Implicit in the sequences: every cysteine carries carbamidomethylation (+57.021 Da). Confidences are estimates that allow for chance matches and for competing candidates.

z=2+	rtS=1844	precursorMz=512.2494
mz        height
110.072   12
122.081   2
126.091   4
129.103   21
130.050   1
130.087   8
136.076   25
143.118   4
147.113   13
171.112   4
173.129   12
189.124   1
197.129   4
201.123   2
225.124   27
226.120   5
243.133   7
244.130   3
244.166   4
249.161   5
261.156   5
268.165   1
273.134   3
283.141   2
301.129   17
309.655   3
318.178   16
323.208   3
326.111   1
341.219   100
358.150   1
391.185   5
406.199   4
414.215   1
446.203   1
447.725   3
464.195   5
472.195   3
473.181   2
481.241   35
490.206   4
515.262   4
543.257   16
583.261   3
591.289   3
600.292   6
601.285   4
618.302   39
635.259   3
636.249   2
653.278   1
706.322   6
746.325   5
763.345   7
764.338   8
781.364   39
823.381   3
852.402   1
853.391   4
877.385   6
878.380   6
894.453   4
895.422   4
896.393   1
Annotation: 110.072 immonium H, 129.103 y1-H2O, 130.050 b1, 130.087 y1-NH3, 136.076 immonium Y, 147.113 y1, 225.124 b2-H2O, 243.133 b2, 244.130 y2-NH3, 261.156 y2, 273.134 YH-CO internal, 301.129 YH internal, 309.655 y5++, 318.178 y3, 358.150 HYG internal, 391.185 y6++, 406.199 b3, 414.215 IYH internal, 447.725 y7++, 464.195 YHY internal, 472.195 HYGN internal, 481.241 y4, 515.262 a4, 543.257 b4, 618.302 y5, 706.322 b5, 763.345 b6, 764.338 y6-NH3, 781.364 y6, 877.385 b7, 894.453 y7
Peptide: (+42.01)-SIYHYGNK - very high
Mods: acetylation on the N-terminus
Precursor mass error: +2.1 ppm
Backbone bonds with an ion: 7 of 7
Protein: Lariat debranching enzyme (DBR1, Q9UK59)
Species: Homo sapiens
Measured neutral mass: 1022.484 Da

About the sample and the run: Sample organism: Homo sapiens. Digest: trypsin. The peptide ions were fragmented by HCD.